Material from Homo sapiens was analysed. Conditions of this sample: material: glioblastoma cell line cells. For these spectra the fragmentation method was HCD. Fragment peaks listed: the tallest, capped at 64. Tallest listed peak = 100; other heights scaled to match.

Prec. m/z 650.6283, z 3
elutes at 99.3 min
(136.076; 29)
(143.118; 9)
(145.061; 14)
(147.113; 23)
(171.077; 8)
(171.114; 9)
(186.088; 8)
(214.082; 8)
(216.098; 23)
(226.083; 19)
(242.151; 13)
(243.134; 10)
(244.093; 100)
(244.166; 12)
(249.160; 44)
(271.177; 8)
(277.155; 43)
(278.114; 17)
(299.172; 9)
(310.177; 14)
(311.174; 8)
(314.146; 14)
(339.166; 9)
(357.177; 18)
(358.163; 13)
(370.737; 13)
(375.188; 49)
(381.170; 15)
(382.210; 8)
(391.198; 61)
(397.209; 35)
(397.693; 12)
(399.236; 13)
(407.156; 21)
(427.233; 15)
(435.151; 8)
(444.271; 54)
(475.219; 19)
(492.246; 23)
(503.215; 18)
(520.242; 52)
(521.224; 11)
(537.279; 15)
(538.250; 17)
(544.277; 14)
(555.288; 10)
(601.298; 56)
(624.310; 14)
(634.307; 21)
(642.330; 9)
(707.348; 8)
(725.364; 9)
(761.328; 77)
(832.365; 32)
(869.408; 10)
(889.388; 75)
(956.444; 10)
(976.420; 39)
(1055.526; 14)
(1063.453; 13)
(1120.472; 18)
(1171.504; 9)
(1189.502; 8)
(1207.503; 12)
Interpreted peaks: 147.113 -> y1+ | 310.177 -> y2+ | 397.209 -> y3+ | 544.277 -> y4+ | 601.298 -> y5+ | 761.328 -> y6+ | 381.170 -> y6++ | 832.365 -> y7+ | 889.388 -> y8+ | 976.420 -> y9+ | 1063.453 -> y10+ | 1120.472 -> y11+ | 1207.503 -> y12+ | 242.151 -> b3+ | 299.172 -> b4+ | 427.233 -> b6+ | 555.288 -> b8+ | 1189.502 -> y12-H2O+ | 537.279 -> b8-H2O+ | 624.310 -> b9-H2O+ | 725.364 -> b10-H2O+ | 869.408 -> b12-H2O+ | 956.444 -> b13-H2O+ | 271.177 -> a4+ | 399.236 -> a6+ | 143.118 -> internal-GL-CO | 145.061 -> internal-SG | 171.114 -> internal-GL | 186.088 -> internal-GGA | 216.098 -> internal-GAS | 136.076 -> Y immonium
Best match: AGLGGAGASTSGSSGAC(+57.02)GFSYK, 99%
Modifications: carbamidomethylation on C17 | Chemical formula: C80H124N24O31S | Precursor mass error: +2.3 ppm | Share of listed intensity explained: 46% | Neutral mass: 1948.863 Da